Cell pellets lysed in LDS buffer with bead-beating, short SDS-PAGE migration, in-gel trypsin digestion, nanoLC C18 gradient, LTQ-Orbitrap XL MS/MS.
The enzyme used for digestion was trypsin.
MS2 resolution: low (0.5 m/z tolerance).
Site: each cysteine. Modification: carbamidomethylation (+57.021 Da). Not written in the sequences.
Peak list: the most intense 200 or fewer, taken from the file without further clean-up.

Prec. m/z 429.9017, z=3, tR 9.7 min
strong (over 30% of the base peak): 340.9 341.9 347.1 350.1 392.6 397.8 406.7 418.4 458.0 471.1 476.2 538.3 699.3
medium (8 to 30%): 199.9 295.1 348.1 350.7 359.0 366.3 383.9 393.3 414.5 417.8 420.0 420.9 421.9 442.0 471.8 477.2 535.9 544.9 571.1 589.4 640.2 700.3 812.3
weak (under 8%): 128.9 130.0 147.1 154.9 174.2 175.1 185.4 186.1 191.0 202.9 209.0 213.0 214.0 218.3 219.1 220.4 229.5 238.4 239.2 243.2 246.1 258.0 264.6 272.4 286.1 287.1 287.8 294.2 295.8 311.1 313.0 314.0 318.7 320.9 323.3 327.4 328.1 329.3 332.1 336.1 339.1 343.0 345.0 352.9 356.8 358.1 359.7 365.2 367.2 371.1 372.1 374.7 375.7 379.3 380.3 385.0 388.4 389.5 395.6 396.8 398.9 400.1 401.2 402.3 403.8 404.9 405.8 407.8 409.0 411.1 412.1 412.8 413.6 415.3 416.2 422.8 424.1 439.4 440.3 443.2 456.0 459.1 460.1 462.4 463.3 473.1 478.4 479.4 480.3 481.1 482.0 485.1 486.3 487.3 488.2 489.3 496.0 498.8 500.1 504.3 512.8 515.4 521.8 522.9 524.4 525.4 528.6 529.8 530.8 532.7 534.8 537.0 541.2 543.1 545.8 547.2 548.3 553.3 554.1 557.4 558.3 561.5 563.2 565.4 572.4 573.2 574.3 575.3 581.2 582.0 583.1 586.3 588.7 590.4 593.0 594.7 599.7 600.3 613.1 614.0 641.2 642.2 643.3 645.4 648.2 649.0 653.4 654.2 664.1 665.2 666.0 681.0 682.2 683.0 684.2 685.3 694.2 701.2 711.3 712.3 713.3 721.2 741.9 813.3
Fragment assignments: 175.1 [y1], 246.1 [y2], 295.1 [y5^2 or b3-18], 347.1 [y3], 350.1 [b6^2], 359.0 [y6^2], 397.8 [b7-18^2], 406.7 [b7^2], 471.1 [b8^2], 476.2 [y4], 477.2 [y4 M+1], 535.9 [y9-18^2], 544.9 [y9^2], 589.4 [y5], 590.4 [y5 M+1], 699.3 [b6], 700.3 [b6 M+1], 812.3 [b7], 813.3 [b7 M+1]
Peptide: AKLEEQIETAR (0.99)
Modified residues: none
Chemical formula: C54H94N16O20
Mass error: +0.2 ppm
Share of listed intensity explained: 36%
Bonds covered: 7 of 10
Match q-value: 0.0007
Measured neutral mass: 1286.683 Da
Order taken from the database: A1-K2, L3-E5